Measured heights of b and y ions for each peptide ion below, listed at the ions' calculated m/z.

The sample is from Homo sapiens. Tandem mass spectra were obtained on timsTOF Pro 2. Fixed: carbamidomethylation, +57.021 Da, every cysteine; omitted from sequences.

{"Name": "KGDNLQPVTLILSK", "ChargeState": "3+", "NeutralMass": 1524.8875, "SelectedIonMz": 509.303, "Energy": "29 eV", "mzs": [234.1448, 377.1981, 415.1936, 435.7866, 460.3130, 477.2562, 528.2776, 573.3970, 656.3362, 674.4447, 773.5131, 852.4574, 870.5659, 998.6245], "intensities": [74, 40, 78, 81, 71, 50, 86, 54, 100, 74, 49, 33, 57, 28], "annotation": ["y2", "b7^2", "b4", "y8^2", "y4", "b9^2", "b5", "y5", "b6", "y6", "y7", "b8", "y8", "y9"]}

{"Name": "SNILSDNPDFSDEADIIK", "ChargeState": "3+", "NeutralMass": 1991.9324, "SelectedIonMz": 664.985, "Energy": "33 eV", "mzs": [202.0822, 445.7269, 488.3079, 515.2824, 559.3450, 630.3093, 688.3876, 744.3522, 803.4146, 841.4050, 890.4465, 896.4360, 956.4319, 1037.5150, 1152.5419, 1249.5947], "intensities": [64, 56, 100, 47, 38, 73, 64, 41, 5, 73, 67, 38, 44, 47, 29, 51], "annotation": ["b2", "y8^2", "y4", "b5", "y5", "b6", "y6", "b7", "y7", "b8", "y8", "y16^2", "b9", "y9", "y10", "y11"]}

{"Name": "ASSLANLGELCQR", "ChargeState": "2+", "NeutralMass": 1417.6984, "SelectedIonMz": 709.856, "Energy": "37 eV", "mzs": [359.1925, 430.2296, 463.2082, 544.2725, 657.3566, 705.3348, 714.3781, 762.3563, 843.4207, 875.4404, 956.5048, 989.4833, 1060.5204], "intensities": [67, 8, 84, 37, 46, 35, 17, 100, 28, 34, 36, 41, 46], "annotation": ["b4", "b5", "y3", "b6", "b7", "y5", "b8", "y6", "b9", "y7", "b10", "y8", "y9"]}

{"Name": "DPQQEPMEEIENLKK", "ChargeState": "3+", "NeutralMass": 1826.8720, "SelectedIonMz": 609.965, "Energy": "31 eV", "mzs": [251.6710, 275.2078, 341.1456, 372.7343, 388.2918, 437.2556, 469.2041, 501.7769, 502.3347, 598.2467, 615.8235, 631.3774, 680.3448, 695.2995, 744.3741, 744.4614, 808.4034, 826.3400, 856.9298, 873.5040, 955.3826, 1002.5466, 1084.4252, 1230.6399], "intensities": [17, 54, 65, 87, 24, 58, 48, 71, 40, 100, 73, 38, 46, 86, 55, 47, 48, 57, 52, 61, 54, 38, 30, 22], "annotation": ["y4^2", "y2", "b3", "y6^2", "y3", "y7^2", "b4", "y8^2", "y4", "b5", "y10^2", "y5", "y11^2", "b6", "y12^2", "y6", "y13^2", "b7", "y14^2", "y7", "b8", "y8", "b9", "y10"]}

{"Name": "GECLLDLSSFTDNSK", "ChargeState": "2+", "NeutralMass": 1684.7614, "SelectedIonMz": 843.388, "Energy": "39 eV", "mzs": [347.1020, 460.1860, 463.2147, 564.2624, 573.2701, 688.2971, 711.3308, 798.3628, 801.3811, 885.3948, 888.4131, 975.4452, 998.4789, 1113.5059, 1226.5900, 1339.6740], "intensities": [69, 25, 40, 40, 28, 30, 27, 31, 34, 100, 23, 22, 9, 47, 17, 23], "annotation": ["b3", "b4", "y4", "y5", "b5", "b6", "y6", "y7", "b7", "y8", "b8", "b9", "y9", "y10", "y11", "y12"]}

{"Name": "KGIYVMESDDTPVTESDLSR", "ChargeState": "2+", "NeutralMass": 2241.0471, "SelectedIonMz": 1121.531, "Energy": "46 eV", "mzs": [375.2350, 561.3395, 692.3800, 807.3843, 821.4226, 1023.4816, 1219.5801, 1239.5562], "intensities": [71, 100, 60, 68, 58, 70, 50, 81], "annotation": ["y3", "b5", "b6", "y7", "b7", "b9", "y11", "b11"]}

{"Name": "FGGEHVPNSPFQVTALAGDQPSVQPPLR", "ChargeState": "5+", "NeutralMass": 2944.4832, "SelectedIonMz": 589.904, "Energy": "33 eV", "mzs": [288.2030, 314.1479, 463.2118, 482.3085, 511.7382, 528.2202, 585.2723, 610.3671, 627.2885, 698.8359, 709.4355, 796.4676, 893.5203, 925.4163], "intensities": [40, 67, 42, 91, 36, 30, 66, 45, 45, 62, 40, 29, 100, 35], "annotation": ["y2", "b6^2", "b9^2", "y4", "b10^2", "b5", "b11^2", "y5", "b6", "b13^2", "y6", "y7", "y8", "b9"]}

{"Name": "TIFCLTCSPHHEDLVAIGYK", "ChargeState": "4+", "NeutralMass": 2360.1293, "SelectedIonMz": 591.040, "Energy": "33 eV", "mzs": [215.1390, 310.1761, 367.1976, 480.2816, 522.2381, 551.3188, 635.3221, 641.3329, 650.3872, 689.8593, 742.3265, 763.4713, 813.3907, 863.9145, 878.4982, 905.9162, 920.4565, 1000.4719, 1007.5408, 1080.4852, 1144.5997, 1465.7434], "intensities": [77, 65, 63, 60, 47, 81, 25, 72, 100, 93, 43, 25, 38, 83, 31, 15, 57, 46, 36, 21, 29, 30], "annotation": ["b2", "y2", "y3", "y4", "b4", "y5", "b5", "y11^2", "y6", "y12^2", "b12^2", "y7", "y14^2", "y15^2", "y8", "b15^2", "y16^2", "y17^2", "y9", "b9", "y10", "y13"]}

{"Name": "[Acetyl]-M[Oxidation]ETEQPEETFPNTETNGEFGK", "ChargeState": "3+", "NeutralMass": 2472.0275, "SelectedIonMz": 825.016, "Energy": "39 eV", "mzs": [319.0958, 351.2027, 420.1435, 537.2667, 549.1861, 597.2753, 651.3097, 670.8095, 677.2447, 752.3574, 881.4000, 898.9023, 903.3400, 982.4476, 1096.4906, 1193.5433], "intensities": [56, 37, 39, 46, 29, 100, 28, 54, 49, 30, 25, 35, 21, 40, 41, 25], "annotation": ["b2", "y3", "b3", "y5", "b4", "y11^2", "y6", "y12^2", "b5", "y7", "y8", "y16^2", "b7", "y9", "y10", "y11"]}

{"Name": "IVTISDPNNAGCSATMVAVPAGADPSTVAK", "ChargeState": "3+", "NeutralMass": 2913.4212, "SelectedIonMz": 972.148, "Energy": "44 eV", "mzs": [507.2668, 514.3235, 602.3508, 629.3505, 717.3777, 788.4149, 840.4462, 845.4363, 1013.5262, 1025.5262, 1112.5946, 1183.6317, 1282.7002, 1400.6475, 1413.7406, 1501.6952], "intensities": [100, 36, 44, 86, 29, 15, 29, 32, 44, 30, 22, 43, 12, 25, 43, 15], "annotation": ["y11^2", "b5", "y6", "b6", "y7", "y8", "b8", "y9", "y11", "b10", "y12", "y13", "y14", "b14", "y15", "b15"]}

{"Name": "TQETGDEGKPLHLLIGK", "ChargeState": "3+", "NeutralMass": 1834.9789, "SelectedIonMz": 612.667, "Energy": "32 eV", "mzs": [230.1135, 359.1561, 430.3024, 445.7947, 509.8422, 538.3530, 543.3865, 578.7776, 602.8743, 680.4454, 688.8984, 739.4223, 793.5294, 803.9436, 818.3163, 867.9729, 890.5822, 1018.6772, 1043.4640, 1075.6986], "intensities": [47, 35, 65, 52, 42, 54, 50, 70, 83, 64, 67, 100, 48, 61, 66, 36, 34, 12, 22, 52], "annotation": ["b2", "b3", "y4", "y8^2", "y9^2", "y10^2", "y5", "b11^2", "y11^2", "y6", "y13^2", "y14^2", "y7", "y15^2", "b8", "y16^2", "y8", "y9", "b10", "y10"]}

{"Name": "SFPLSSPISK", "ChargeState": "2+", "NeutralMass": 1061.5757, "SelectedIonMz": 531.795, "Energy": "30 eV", "mzs": [332.1605, 444.2816, 531.3137, 532.2766, 618.3457, 731.4298, 828.4825], "intensities": [63, 61, 82, 100, 57, 72, 81], "annotation": ["b3", "y4", "y5", "b5", "y6", "y7", "y8"]}

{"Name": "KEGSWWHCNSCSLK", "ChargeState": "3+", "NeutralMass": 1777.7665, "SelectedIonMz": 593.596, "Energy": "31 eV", "mzs": [258.1448, 260.1969, 315.1663, 347.2289, 354.6709, 402.1983, 456.2116, 503.2157, 507.2596, 536.2269, 588.2776, 594.2916, 596.2553, 708.3345, 716.7797, 732.8110, 760.2957, 761.3217, 774.3569, 816.8378, 825.8430, 868.3652, 911.4158, 1005.4241, 1191.5034], "intensities": [66, 44, 44, 51, 76, 66, 71, 68, 61, 69, 50, 23, 12, 52, 98, 89, 17, 77, 35, 27, 95, 86, 44, 100, 49], "annotation": ["b2", "y2", "b3", "y3", "y6^2", "b4", "b7^2", "y8^2", "y4", "b8^2", "b5", "y5", "y9^2", "y6", "b11^2", "y11^2", "b12^2", "y12^2", "b6", "b13^2", "y13^2", "y7", "b7", "y8", "y9"]}